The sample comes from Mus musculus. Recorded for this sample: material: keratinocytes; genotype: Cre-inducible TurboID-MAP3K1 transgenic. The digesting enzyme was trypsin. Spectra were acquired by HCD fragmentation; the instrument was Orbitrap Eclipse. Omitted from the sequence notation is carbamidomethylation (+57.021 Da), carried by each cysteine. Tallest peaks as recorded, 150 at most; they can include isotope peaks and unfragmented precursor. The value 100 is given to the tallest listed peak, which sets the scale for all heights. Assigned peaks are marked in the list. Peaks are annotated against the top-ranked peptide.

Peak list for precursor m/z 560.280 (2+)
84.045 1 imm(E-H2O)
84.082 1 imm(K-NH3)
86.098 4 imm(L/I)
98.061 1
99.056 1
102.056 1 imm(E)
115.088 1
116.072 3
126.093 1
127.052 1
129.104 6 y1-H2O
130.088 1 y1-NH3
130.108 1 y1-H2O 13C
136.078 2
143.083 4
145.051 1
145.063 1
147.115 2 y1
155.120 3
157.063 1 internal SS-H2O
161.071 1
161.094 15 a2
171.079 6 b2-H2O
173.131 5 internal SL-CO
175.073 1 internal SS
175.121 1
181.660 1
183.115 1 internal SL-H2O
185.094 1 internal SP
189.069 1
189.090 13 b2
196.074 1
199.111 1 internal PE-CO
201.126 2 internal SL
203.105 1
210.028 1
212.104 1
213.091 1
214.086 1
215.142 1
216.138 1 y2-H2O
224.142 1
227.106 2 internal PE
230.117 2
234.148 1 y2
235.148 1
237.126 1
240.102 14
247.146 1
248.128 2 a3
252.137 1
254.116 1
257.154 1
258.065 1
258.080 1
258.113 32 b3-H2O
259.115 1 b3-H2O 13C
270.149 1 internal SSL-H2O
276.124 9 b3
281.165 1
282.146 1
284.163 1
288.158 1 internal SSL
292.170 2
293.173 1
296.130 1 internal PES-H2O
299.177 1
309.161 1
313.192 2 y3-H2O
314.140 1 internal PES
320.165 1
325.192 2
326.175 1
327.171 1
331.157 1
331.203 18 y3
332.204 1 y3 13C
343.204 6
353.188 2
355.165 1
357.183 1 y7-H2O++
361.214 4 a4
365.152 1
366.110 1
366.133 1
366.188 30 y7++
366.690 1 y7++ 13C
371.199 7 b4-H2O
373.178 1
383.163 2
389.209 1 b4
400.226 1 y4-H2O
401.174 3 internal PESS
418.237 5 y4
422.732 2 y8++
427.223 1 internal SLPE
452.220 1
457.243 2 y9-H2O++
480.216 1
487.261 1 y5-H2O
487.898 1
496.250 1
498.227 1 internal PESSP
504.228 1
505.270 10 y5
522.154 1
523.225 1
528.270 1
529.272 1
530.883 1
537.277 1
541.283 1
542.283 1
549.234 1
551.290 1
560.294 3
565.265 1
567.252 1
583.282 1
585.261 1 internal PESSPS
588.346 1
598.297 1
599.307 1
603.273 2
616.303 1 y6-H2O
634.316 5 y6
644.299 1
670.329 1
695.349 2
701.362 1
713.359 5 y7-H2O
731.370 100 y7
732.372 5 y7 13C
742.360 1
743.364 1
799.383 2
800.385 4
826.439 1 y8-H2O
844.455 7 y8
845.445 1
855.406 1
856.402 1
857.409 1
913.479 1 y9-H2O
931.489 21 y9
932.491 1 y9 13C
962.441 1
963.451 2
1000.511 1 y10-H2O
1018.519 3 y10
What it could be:
- TSSLPESSPSK (confidence 0.99)
Monoisotopic mass: 1118.5455 Da; Intensity explained: 79%; Cleavages seen: 10 of 10; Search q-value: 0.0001; Organism: Mus musculus; Neutral mass: 1118.545 Da; Order taken from the database: none